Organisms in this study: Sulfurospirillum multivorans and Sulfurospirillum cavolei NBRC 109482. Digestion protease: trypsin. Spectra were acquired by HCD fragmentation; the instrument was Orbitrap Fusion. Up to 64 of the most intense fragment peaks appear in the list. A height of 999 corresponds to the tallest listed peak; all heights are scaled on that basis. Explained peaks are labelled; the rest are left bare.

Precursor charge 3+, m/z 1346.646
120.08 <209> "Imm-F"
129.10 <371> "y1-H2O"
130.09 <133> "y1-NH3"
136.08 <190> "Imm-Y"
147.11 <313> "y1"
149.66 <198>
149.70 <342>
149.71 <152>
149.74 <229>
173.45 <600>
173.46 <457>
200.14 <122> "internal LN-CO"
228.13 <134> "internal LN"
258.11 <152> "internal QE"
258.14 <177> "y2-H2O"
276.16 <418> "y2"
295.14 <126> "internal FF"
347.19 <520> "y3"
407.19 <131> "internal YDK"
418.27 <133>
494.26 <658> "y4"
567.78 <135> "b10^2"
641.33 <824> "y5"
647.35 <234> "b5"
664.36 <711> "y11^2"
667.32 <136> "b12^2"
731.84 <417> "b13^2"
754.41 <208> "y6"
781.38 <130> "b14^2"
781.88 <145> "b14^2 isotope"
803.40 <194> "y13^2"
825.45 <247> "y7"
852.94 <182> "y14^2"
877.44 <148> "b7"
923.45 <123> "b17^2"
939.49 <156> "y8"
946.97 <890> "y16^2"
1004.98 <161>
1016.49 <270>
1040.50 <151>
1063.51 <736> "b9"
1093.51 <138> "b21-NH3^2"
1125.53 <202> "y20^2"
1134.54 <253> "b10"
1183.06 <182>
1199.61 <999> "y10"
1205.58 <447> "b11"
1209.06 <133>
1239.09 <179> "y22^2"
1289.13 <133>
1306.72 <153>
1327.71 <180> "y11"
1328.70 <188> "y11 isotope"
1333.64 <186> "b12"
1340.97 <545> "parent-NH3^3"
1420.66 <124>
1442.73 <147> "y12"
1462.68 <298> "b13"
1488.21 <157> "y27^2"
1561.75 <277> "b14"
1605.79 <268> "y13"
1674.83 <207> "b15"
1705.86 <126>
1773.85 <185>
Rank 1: IRTFETEADAAQEVLNGNADGMVYDKPYNAIFFAEK
Chance of being right: 99%
Also possible: -
Molecular formula: C180H269N45O59S; Monoisotopic mass: 4036.9153 Da; Share of listed intensity explained: 79%; Neutral mass: 4036.916 Da